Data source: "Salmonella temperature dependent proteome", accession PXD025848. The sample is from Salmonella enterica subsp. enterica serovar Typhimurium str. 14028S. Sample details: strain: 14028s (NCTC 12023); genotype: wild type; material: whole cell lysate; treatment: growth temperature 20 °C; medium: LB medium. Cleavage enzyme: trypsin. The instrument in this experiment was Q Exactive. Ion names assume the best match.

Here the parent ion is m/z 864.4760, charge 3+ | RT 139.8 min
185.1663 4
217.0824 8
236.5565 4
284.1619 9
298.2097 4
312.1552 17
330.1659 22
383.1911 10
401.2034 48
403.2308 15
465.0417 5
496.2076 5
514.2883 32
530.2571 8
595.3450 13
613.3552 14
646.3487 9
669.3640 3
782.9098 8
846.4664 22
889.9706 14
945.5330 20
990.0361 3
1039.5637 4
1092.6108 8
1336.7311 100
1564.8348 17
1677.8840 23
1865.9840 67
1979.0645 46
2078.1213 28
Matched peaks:
- 403.23: y4
- 646.35: y6
- 846.47: y8
- 945.53: y9
- 1092.61: y10
- 1336.73: y12
- 1564.83: y14
- 782.91: y14²⁺
- 1677.88: y15
- 889.97: y16²⁺
- 1865.98: y17
- 1979.06: y18
- 990.04: y18²⁺
- 2078.12: y19
- 1039.56: y19²⁺
- 217.08: b2
- 330.17: b3
- 401.20: b4
- 514.29: b5
- 613.36: b6
- 312.16: b3-H2O
- 383.19: b4-H2O
- 595.35: b6-H2O
Peptide: DTIALVISTLNNPFFVSLKDGAQK
Est. probability: 99%
Modifications: none | Formula: C118H191N29O36 | Calculated monoisotopic mass: 2590.4007 Da | Error: +2.1 ppm | Share of listed intensity explained: 93% | Measured neutral mass: 2590.406 Da